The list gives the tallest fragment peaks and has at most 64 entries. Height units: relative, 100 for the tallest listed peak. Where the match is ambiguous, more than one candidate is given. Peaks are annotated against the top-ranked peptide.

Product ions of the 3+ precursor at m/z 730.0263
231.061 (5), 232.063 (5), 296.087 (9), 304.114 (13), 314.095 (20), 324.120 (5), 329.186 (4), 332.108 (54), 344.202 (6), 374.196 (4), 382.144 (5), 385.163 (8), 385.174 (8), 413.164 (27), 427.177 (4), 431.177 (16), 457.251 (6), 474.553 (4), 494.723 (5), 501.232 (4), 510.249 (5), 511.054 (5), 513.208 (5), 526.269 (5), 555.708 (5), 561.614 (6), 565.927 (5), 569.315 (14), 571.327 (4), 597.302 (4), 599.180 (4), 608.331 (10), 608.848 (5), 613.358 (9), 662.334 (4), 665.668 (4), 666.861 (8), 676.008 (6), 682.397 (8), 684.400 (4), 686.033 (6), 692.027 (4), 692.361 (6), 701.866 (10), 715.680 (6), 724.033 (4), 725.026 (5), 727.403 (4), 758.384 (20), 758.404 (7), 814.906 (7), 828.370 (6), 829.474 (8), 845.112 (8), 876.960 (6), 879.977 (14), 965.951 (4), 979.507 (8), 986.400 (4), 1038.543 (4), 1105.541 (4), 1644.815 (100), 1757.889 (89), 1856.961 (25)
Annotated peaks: 457.251 -> y4, 613.358 -> y5 +R, 608.331 -> y10^2, 758.384 -> y13^2 +NAD, 1644.815 -> y14 +E, 1757.889 -> y15 +I, 1856.961 -> y16 +V, 979.507 -> y17^2 +T, 231.061 -> b2 +DD, 332.108 -> b3 +T, 431.177 -> b4 +V, 692.361 -> y12-H2O^2, 314.095 -> b3-H2O, 413.164 -> b4-H2O, 304.114 -> a3
Sequence: DDTVIENADQFIVDRPNAR
Estimated confidence: 90%
Chemical formula: C92H146N28O34 | Error: +0.7 ppm | Bond coverage: 8 of 18 | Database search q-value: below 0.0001 | Protein: Cytochrome p450 (CCNA_00061, A0A0H3C2M5) | Residues: 340-358 | Observed mass: 2187.057 Da | Order taken from the database: N7-D9, Q10-D14, P16-R19

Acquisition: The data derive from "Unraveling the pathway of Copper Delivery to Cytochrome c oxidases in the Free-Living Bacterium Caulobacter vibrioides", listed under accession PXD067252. Origin (species): Caulobacter vibrioides NA1000. The digesting enzyme was trypsin. The mass spectrometer was timsTOF Pro.